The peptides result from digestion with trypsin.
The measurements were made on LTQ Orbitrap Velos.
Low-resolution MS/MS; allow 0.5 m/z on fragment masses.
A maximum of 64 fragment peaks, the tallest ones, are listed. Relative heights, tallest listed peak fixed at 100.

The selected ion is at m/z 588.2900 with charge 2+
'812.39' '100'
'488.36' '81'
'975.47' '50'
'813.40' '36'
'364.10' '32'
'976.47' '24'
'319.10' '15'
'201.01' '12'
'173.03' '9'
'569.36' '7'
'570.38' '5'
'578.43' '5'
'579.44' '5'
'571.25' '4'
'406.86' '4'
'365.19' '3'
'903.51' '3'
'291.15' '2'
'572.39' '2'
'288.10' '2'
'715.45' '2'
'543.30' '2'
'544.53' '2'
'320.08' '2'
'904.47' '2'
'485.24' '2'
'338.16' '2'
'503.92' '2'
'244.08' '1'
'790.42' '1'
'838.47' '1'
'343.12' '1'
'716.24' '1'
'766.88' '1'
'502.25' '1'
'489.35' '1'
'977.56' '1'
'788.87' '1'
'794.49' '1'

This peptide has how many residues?
9 amino acid residues.

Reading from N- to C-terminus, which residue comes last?
Arginine, i.e. R.

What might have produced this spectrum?
SIYPETFYR (very high, 99%)

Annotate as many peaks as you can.
y6 at 812.39, y7^2+ at 488.36, y7 at 975.47, y6 13C at 813.40, b3 at 364.10, y7 13C at 976.47, b2 at 201.01, a2 at 173.03, y4-17 at 569.36, y6^2+ at 406.86, b3 13C at 365.19

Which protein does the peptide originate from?
CSC1-like protein ERD4 (POPTR_001G358300, B9GJG0, Populus trichocarpa), residues 214 to 222; the same sequence is also encoded elsewhere (other genes: 2).

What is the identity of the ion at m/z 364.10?
m/z 364.10 corresponds to b3, i.e. the first 3 residues (SIY), charge 1+.

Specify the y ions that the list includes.
y6 and y7.

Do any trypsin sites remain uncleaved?
The peptide contains none.